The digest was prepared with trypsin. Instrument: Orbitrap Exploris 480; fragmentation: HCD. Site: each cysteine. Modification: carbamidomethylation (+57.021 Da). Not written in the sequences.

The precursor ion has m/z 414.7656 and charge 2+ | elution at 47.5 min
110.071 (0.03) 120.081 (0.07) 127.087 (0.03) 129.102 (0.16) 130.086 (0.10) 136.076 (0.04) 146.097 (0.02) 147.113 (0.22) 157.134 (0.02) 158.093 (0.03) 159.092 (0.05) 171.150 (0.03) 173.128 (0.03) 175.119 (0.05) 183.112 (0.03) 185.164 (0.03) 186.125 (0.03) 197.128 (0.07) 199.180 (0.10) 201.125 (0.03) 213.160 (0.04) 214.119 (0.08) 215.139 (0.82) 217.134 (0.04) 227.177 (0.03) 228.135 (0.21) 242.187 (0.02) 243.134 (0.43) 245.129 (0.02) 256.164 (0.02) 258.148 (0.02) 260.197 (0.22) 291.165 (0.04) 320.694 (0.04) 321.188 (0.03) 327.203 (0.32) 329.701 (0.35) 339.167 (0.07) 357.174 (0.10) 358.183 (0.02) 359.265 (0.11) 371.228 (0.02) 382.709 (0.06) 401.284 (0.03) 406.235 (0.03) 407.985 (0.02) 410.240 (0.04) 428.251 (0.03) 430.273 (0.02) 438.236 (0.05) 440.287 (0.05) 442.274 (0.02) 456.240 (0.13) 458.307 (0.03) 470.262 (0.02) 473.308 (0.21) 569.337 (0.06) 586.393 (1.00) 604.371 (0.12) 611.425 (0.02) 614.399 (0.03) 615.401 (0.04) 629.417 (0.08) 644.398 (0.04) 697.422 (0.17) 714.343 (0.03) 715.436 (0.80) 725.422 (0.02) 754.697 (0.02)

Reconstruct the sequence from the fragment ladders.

The 2+ precursor ion, m/z 414.7656, has neutral mass 827.517 Da.

y series from the C-terminal end, starting value H2O + H+ (19.018):
y1 147.113: +128.095 = K
y2 260.197: +113.084 = L/I
y3 359.265: +99.068 = V
y4 473.308: +114.043 = N
y5 586.393: +113.085 = L/I
y6 715.436: +129.043 = E
MH+ - last y ion: 113.09 = L/I

b series | from N-terminus | start H+ (1.007):
b2 243.134: +242.127 = possibly E + L/I, or K + N
b4 470.262: +227.128 = possibly A + R, or L/I + N, or Q + V
From the last b ion to the whole peptide (MH+ - H2O): 340.25 = a gap that this step does not resolve

Assigned peptide LEINVLK, theoretical mass 827.512 Da. The ladders do not distinguish L from I.

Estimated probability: 99%
What each peak is:
- y1-H2O, 129.102
- y1-NH3, 130.086
- y1, 147.113
- int. VL-CO, 185.164
- int. NV-CO, 186.125
- int. VL, 213.160
- int. NV, 214.119
- a2, 215.139
- int. IN, 228.135
- y2-H2O, 242.187
- b2, 243.134
- y2, 260.197
- int. INV, 327.203
- int. EIN-H2O, 339.167
- int. EIN, 357.174
- y3, 359.265
- int. INVL, 440.287
- b4, 470.262
- y4, 473.308
- y5, 586.393
- y6-H2O, 697.422
- y6, 715.436